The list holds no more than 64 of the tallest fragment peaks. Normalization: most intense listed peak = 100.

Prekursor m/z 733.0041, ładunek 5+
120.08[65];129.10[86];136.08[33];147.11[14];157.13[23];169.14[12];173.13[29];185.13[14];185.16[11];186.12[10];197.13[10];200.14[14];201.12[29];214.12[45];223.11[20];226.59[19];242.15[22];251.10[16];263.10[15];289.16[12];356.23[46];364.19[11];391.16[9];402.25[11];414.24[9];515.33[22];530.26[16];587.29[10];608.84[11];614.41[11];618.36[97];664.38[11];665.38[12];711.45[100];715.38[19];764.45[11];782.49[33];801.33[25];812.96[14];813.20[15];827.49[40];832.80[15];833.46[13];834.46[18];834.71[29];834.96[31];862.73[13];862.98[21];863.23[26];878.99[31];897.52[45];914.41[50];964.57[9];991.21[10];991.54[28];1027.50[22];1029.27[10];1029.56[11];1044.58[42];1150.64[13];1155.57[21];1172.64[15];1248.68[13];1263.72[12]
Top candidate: GGVLSYLAEFKPLGDTQKPVTLDFEKPLVELEK - tentative
Peak identities: 120.08 is immonium F, 129.10 is y1-18, 136.08 is immonium Y, 147.11 is y1, 186.12 is a3, 214.12 is b3, 827.49 is y7, 832.80 is y22^3+, 878.99 is y15^2+, 991.21 is y26^3+, 991.54 is y26^3+ isotope, 1248.68 is y22^2+

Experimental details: Species of origin: Arabidopsis thaliana. The study asks how state transitions affect thylakoid protein turnover in Arabidopsis. In vivo 15N labelling was used to measure turnover rates in wild type Col-0 and in stn7-1 and tap38-1 knockout mutants, which are locked in State I and State II respectively. Only two wild-type runs, at labelling time points T0 and T1, are present here. Protein cleavage by trypsin. Fragment spectra were generated by HCD and measured on Orbitrap Exploris 240.